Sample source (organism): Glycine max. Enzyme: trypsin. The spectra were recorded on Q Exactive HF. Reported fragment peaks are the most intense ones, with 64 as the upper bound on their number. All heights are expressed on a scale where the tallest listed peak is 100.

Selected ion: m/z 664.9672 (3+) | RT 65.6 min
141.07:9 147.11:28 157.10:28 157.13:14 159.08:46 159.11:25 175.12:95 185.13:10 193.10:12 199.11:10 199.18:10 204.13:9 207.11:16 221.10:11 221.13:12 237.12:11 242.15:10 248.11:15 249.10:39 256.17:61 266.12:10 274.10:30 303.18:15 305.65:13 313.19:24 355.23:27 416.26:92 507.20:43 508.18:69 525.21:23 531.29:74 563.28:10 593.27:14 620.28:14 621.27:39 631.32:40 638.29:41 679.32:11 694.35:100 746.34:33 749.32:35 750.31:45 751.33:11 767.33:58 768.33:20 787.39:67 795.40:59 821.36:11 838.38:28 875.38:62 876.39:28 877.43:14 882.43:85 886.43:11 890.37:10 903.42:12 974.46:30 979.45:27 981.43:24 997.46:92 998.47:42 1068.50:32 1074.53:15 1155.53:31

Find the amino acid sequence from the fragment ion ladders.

With a charge of 3+, the precursor at m/z 664.9672 amounts to 1991.880 Da as a neutral molecule.

From a start of water plus a proton (19.018), the y ions read from the C-terminal end:
y1 175.12: +156.10 = R
y2 303.18: +128.06 = Q
y3 416.26: +113.08 = L/I
y4 531.29: +115.03 = D
y5 694.35: +163.06 = Y
y6 795.40: +101.05 = T
y7 882.43: +87.03 = S
y8 997.46: +115.03 = D
y9 1068.50: +71.04 = A
y10 1155.53: +87.03 = S
The whole peptide (MH+) lies 837.36 above the last y ion, matching residues not identified by this step

b ions, from the N-terminus, starting at a proton (1.007):
b2 266.12: +265.11 = a mass that would fit H + Q
b? 525.21: +259.09 = a mass that would fit C(+57.02) + V, or M + Q
b? 638.29: +113.08 = L/I
b? 767.33: +129.04 = E
b? 838.38: +71.05 = A

These steps get as far as <gap 265.11><gap 259.09>LEASADSTYDLQR, leaving the gaps open. Leu and Ile weigh the same, so both are written L.

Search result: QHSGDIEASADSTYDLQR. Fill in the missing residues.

265.11: QH, 265.117 by calculation
259.09: SGD, 259.080 by calculation
Whole peptide: calculated 1991.882 Da, measured 1991.880.

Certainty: 99%
Matched peaks: 141.07 int AS-H2O, 159.08 int AS, 175.12 y1, 242.15 int LQ, 248.11 b2-H2O, 249.10 b2-NH3, 266.12 b2, 274.10 int SAD, 303.18 y2, 416.26 y3, 507.20 b5-H2O, 508.18 b5-NH3, 525.21 b5, 531.29 y4, 620.28 b6-H2O, 621.27 b6-NH3, 638.29 b6, 694.35 y5, 749.32 b7-H2O, 750.31 b7-NH3, 767.33 b7, 795.40 y6, 821.36 b8-NH3, 838.38 b8, 882.43 y7, 979.45 y8-H2O, 997.46 y8, 1068.50 y9, 1155.53 y10